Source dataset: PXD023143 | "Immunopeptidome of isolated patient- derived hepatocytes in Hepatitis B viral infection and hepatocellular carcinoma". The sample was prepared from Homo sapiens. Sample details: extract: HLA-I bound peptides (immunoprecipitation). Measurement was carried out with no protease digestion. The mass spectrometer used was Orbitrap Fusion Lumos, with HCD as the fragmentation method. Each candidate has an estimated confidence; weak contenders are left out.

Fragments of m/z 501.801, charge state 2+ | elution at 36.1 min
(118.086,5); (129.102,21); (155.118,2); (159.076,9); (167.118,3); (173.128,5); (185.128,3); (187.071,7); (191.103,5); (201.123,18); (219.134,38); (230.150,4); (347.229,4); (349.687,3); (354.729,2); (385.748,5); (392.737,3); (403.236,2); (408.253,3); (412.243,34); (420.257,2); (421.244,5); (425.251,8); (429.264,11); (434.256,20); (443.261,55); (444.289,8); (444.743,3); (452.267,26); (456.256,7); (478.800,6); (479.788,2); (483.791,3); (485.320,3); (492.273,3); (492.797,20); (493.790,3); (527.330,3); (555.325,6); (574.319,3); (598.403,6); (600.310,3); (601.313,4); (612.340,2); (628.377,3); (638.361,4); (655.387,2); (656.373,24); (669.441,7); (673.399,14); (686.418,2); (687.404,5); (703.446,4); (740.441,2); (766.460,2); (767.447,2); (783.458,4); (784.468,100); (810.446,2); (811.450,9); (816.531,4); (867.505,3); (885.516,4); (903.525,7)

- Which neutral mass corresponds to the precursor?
  The expression (m/z − 1.00728) × 2 evaluates to 1001.587 Da.

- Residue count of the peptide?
  Length: 9 residues.

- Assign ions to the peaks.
  784.468: b7, 443.261: b8 2+, 219.134: y2, 656.373: b6, 434.256: b8-H2O 2+, 492.797: precursor-H2O 2+, 201.123: y2-H2O, 159.076: a2, 444.289: y8 2+, 187.071: b2, 456.256: b4, 555.325: b5, 118.086: y1, 816.531: y7, 230.150: TK internal, 885.516: b8, 703.446: y6, 638.361: b6-H2O, 347.229: y3, 485.320: RVTK internal, 185.128: AI internal, 628.377: a6, 527.330: a5, 867.505: b8-H2O, 392.737: b7 2+, 767.447: b7-NH3, 686.418: y6-NH3, 766.460: b7-H2O

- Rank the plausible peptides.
  DAIRVTKTV
Estimated probability: 0.99
Not ruled out: none in contention

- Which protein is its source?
  WD repeat-containing protein 11 (WDR11, Q9BZH6), residues 348 to 356.

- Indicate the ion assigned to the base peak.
  For m/z 784.468, the assignment is b7: the first 7 residues (DAIRVTK), charge 1+.

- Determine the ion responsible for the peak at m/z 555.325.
  mz=555.325; ion=b5; description=the first 5 residues (DAIRV), charge 1+